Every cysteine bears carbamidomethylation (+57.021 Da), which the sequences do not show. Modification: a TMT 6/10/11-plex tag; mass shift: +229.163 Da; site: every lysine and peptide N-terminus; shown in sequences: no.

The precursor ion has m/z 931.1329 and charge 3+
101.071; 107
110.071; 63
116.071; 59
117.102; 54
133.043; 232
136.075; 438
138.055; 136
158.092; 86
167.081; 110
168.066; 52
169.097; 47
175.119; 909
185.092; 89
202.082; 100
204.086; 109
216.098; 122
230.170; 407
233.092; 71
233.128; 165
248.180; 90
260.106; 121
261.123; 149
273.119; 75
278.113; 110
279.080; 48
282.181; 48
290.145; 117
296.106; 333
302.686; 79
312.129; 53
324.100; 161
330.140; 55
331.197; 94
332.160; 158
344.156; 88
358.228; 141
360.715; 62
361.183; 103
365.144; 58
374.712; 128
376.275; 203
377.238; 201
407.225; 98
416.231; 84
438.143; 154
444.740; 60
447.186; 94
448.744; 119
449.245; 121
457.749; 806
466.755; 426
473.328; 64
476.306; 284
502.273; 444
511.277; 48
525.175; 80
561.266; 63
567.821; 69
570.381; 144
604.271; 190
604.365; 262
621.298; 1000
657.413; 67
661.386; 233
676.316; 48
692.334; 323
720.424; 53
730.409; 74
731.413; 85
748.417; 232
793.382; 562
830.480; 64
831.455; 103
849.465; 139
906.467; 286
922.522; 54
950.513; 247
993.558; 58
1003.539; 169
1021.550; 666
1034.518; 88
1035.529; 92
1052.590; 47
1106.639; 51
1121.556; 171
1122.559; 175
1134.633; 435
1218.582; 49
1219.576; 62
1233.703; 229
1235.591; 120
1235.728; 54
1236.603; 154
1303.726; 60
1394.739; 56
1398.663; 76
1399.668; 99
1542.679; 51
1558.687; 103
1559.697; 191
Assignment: FVQGSTTALVCYNSQITAPYADR
How sure: secure, 99%
Modifications: only the fixed ones
Calculated monoisotopic mass: 2790.3850 Da
Explained intensity: 71%
Cleavages seen: 21 of 22
Organism: Mus musculus
Observed mass: 2790.377 Da
Ion assignments: 621.298 y5; 175.119 y1; 1021.550 b8; 793.382 y7; 136.075 imm(Y); 1134.633 b9; 230.170 whole tag; 296.106 CY-CO internal; 692.334 y6; 906.467 y8; 476.306 b2; 604.365 b3; 950.513 b7; 661.386 b4; 133.043 imm(C(cam)); 748.417 b5; 1233.703 b10; 377.238 b1; 1559.697 y13 isotope; 604.271 y5-NH3; 1122.559 y10 isotope; 1121.556 y10; 1003.539 b8-H2O; 233.128 PY-CO internal; 324.100 CY internal; 332.160 APY internal; 438.143 CYN internal; 1236.603 y11 isotope; 261.123 PY internal; 849.465 b6; 216.098 SQ internal; 260.106 VC internal; 1235.591 y11; 290.145 y2; 278.113 YN internal; 101.071 imm(Q); 361.183 y3; 1558.687 y13; 831.455 b6-H2O; 202.082 NS internal; 1399.668 y12 isotope; 447.186 PYAD internal; 1035.529 y9 isotope; 1034.518 y9; 344.156 y3-NH3; 158.092 y1-NH3; 525.175 CYNS internal; 1398.663 y12; 273.119 y2-NH3; 730.409 b5-H2O; 1219.576 y11-NH3 isotope; 365.144 YNS internal; 993.558 a8; 330.140 NSQ internal; 922.522 a7; 312.129 NSQ-H2O internal; 720.424 a5; 1106.639 a9; 1218.582 y11-NH3; 169.097 AP internal

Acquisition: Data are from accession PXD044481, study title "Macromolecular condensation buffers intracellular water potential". The sample comes from Mus musculus. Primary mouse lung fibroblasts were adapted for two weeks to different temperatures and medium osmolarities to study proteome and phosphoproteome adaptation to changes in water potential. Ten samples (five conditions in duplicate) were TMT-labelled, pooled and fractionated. Sample conditions: material: primary lung fibroblasts; tmt channels: control, hypoosmotic, hyperosmotic, low temperature, high temperature (duplicates) mixed in one run. The peptides result from digestion with trypsin. These are HCD spectra acquired on Q Exactive.